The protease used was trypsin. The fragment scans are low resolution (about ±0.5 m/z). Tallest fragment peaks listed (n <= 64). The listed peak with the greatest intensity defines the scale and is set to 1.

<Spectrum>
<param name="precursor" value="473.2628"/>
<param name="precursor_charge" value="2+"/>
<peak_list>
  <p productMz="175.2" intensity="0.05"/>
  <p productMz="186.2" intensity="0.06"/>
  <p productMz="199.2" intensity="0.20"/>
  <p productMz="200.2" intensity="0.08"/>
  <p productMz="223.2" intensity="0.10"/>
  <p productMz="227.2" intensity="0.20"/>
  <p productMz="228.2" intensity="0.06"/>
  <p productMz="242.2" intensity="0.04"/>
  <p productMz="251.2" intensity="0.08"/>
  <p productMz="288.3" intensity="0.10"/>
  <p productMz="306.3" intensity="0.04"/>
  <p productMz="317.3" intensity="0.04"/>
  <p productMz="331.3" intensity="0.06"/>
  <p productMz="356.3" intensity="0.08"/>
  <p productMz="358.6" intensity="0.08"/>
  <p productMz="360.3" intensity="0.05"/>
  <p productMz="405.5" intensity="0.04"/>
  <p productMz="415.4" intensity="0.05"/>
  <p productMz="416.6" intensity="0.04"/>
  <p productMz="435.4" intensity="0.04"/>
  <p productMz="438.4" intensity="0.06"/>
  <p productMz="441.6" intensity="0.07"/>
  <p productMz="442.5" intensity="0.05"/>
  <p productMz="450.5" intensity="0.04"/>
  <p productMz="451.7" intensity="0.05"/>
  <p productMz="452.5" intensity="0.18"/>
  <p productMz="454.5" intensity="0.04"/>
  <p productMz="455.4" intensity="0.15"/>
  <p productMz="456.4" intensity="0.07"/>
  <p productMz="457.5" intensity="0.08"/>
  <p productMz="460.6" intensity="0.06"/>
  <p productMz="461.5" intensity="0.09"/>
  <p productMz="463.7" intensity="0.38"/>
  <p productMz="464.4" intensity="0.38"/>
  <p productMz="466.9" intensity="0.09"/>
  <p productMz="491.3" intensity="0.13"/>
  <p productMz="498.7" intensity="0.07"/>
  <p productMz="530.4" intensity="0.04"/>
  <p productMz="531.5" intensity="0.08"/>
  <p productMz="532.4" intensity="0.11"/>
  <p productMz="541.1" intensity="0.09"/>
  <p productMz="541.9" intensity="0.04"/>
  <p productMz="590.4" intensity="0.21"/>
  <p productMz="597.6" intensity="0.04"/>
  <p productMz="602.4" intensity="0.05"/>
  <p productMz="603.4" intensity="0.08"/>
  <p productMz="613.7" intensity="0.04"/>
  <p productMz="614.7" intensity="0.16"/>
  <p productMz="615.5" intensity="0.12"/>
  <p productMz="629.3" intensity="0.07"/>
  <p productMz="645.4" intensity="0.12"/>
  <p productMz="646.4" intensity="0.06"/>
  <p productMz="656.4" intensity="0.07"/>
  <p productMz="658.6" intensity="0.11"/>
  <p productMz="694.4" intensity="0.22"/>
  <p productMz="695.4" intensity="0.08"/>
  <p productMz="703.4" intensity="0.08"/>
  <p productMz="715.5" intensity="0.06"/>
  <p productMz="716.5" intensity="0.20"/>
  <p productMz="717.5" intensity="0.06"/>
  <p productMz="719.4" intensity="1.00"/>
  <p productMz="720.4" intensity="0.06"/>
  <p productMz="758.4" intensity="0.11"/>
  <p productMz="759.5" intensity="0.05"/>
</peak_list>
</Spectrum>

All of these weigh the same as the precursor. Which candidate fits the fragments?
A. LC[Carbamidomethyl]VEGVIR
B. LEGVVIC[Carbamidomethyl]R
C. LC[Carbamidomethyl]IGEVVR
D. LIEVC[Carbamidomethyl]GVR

The answer is D, LIEVC[Carbamidomethyl]GVR. b and y ions matched: 4 for A, 5 for B, 3 for C and 11 for D.

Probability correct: 99%
What each peak is:
y1	175.2
a2	199.2
b2	227.2
y3	331.3
b3	356.3
b4	455.4
precursor-H2O 2+	464.4
y4	491.3
y5	590.4
y6	719.4
y6 13C	720.4